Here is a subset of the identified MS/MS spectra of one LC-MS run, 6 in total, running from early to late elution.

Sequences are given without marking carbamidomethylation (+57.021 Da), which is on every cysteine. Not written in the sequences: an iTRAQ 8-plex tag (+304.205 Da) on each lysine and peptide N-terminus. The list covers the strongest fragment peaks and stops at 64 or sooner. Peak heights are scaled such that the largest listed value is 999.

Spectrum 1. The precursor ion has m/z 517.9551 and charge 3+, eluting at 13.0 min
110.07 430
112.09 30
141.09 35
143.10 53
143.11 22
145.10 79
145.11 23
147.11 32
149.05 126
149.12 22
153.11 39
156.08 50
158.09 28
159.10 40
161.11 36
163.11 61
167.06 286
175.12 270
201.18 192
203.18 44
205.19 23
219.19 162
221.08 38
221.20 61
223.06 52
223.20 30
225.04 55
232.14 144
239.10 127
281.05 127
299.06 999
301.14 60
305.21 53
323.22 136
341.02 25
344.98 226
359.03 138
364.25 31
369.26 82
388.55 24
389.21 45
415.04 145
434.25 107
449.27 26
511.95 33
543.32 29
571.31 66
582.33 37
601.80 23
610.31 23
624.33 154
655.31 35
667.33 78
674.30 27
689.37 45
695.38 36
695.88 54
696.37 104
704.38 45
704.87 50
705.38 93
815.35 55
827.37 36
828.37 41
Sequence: KCHEVDR (confidence 0.85)
Backbone bonds with an ion: 4 of 6
Protein's organism: Penaeus vannamei
Annotated peaks:
175.12  y1
389.21  y3
655.31  y5
815.35  y6
369.26  b1²⁺
449.27  b2²⁺
582.33  b4²⁺
689.37  b6²⁺
158.09  y1-NH3
511.95  precursor-H2O³⁺
110.07  imm. H
112.09  imm. R-NH3
305.21  whole tag

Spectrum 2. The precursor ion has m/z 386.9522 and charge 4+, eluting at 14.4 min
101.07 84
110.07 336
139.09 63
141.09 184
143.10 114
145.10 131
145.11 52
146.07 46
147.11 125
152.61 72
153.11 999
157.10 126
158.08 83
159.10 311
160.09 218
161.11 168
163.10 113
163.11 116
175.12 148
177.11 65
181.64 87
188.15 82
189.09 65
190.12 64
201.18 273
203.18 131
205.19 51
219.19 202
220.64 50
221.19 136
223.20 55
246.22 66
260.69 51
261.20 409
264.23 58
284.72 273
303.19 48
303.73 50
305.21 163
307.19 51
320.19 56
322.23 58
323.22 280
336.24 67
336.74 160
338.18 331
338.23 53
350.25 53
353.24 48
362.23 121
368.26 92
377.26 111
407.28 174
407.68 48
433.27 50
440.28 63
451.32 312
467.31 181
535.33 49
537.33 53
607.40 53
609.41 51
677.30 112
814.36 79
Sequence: GQQIHSHDYR (confidence 0.90)
Backbone bonds with an ion: 5 of 9
Protein's organism: Penaeus vannamei
Annotated peaks:
175.12  y1
338.18  y2
677.30  y5
814.36  y6
407.68  y6²⁺
362.23  b1
101.07  imm. Q
110.07  imm. H

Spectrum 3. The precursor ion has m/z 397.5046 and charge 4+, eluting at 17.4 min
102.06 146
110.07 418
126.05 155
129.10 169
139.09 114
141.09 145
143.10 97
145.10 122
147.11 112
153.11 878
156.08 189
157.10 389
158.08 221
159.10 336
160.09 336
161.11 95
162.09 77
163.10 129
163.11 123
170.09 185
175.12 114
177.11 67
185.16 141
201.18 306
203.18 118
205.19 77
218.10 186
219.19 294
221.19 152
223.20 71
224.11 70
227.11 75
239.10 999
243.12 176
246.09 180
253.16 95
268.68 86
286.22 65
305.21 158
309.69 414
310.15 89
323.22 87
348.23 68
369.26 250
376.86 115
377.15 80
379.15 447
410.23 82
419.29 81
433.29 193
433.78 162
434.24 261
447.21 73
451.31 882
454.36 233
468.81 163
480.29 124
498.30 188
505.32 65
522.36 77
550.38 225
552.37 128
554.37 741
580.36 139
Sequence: KGAAAEK (confidence 0.90)
Backbone bonds with an ion: 5 of 6
Annotated peaks:
451.31  y1
580.36  y2
369.26  b1²⁺
433.29  b3²⁺
468.81  b4²⁺
102.06  imm. E
305.21  whole tag

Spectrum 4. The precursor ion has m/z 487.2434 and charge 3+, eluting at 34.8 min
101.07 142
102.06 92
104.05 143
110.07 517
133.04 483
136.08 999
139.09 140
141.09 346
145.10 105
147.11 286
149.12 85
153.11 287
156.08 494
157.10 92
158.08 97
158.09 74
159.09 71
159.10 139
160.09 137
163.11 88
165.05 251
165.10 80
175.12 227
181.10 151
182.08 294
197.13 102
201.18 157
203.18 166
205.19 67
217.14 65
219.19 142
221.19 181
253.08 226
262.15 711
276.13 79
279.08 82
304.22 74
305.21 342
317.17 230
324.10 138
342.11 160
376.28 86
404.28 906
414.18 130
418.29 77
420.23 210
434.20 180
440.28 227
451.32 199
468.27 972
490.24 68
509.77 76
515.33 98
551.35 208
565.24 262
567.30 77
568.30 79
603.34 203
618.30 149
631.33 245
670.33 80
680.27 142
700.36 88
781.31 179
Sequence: VFQTDMGDSR (confidence 0.99)
Backbone bonds with an ion: 7 of 9
Protein's organism: Penaeus vannamei
Annotated peaks:
175.12  y1
262.15  y2
434.20  y4
565.24  y5
680.27  y6
781.31  y7
551.35  b2
158.09  y1-NH3
101.07  imm. Q
104.05  imm. M

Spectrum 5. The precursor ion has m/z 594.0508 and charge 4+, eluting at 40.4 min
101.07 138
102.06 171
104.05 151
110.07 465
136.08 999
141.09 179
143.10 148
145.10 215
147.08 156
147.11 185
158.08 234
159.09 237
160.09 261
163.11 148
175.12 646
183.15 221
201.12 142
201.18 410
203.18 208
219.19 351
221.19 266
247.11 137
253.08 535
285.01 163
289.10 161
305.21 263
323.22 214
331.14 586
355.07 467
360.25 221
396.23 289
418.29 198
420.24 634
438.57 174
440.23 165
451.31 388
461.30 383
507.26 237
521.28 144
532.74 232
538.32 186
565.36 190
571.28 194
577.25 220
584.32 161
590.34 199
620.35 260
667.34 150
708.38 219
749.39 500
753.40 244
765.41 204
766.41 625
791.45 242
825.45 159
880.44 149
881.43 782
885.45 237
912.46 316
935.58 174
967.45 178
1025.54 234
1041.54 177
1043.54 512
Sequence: SDIEDSMICAGVPEGGK (confidence 0.90)
Backbone bonds with an ion: 6 of 16
Annotated peaks:
451.31  y1
565.36  y3
791.45  y5
396.23  y5²⁺
507.26  b2
620.35  b3
749.39  b4
102.06  imm. E
104.05  imm. M

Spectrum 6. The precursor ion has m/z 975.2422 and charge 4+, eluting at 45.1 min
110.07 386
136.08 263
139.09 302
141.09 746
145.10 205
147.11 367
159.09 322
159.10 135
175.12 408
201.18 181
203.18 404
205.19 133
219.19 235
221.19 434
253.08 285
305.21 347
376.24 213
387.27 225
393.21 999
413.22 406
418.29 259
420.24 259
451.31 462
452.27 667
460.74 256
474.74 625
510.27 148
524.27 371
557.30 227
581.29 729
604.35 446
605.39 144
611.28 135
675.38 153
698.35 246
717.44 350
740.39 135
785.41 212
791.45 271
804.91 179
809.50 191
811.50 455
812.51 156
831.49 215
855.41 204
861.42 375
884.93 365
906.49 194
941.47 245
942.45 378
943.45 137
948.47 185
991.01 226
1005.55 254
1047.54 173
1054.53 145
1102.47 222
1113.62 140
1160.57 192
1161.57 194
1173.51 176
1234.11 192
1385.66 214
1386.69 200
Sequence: DHIDYVNIGTPLSNQHYLGAPQGEIYGLDHTR (confidence 0.90)
Backbone bonds with an ion: 12 of 31
Protein's organism: Penaeus vannamei
Annotated peaks:
175.12  y1
413.22  y3
698.35  y6
861.42  y7
1160.57  y10
1385.66  y12
420.24  b1
557.30  b2
785.41  b4
393.21  b4²⁺
948.47  b5
474.74  b5²⁺
1047.54  b6
524.27  b6²⁺
1161.57  b7
581.29  b7²⁺
804.91  y15-H2O²⁺
110.07  imm. H
136.08  imm. Y

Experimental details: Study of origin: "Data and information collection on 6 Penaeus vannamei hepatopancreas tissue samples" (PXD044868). The sample was taken from Penaeus vannamei. Sample details: material: hepatopancreas; treatment: white spot syndrome virus infection; time: 12 h post infection. Protease for the digest: trypsin. Acquisition was done on Q Exactive HF.